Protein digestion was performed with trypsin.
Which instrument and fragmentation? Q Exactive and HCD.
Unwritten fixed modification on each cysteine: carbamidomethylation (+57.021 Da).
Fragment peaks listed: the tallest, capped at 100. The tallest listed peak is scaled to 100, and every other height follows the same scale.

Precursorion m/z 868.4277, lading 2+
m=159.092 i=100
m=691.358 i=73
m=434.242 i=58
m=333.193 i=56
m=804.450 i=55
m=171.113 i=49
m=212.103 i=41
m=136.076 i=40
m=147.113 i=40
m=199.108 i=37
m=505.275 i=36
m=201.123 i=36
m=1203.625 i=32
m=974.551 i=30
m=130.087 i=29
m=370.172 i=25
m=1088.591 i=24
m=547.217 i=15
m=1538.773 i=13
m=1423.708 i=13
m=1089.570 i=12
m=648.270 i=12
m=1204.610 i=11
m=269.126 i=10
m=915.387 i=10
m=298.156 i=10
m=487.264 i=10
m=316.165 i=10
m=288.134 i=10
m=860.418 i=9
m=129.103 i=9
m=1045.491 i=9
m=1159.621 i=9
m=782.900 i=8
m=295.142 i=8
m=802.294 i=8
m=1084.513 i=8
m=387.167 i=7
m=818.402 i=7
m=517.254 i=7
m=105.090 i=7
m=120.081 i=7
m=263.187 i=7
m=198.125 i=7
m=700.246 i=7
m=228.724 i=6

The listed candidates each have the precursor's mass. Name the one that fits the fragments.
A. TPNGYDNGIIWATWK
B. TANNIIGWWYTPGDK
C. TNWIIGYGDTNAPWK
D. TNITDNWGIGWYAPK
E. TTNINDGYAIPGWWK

A, which is TPNGYDNGIIWATWK.

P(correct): 0.99
Peak assignments: immonium W = 159.092 | y5 = 691.358 | y3 = 434.242 | y2 = 333.193 | y6 = 804.450 | a2 = 171.113 | PN internal = 212.103 | immonium Y = 136.076 | y1 = 147.113 | b2 = 199.108 | y4 = 505.275 | y10 = 1203.625 | y8 = 974.551 | y1-NH3 = 130.087 | b4 = 370.172 | y9 = 1088.591 | PNGYD internal = 547.217 | y12 = 1423.708 | b6 = 648.270 | PNG internal = 269.126 | b9-NH3 = 915.387 | y4-H2O = 487.264 | y2-NH3 = 316.165 | TW internal = 288.134 | y1-H2O = 129.103 | b10 = 1045.491 | b3-H2O = 295.142 | b8-NH3 = 802.294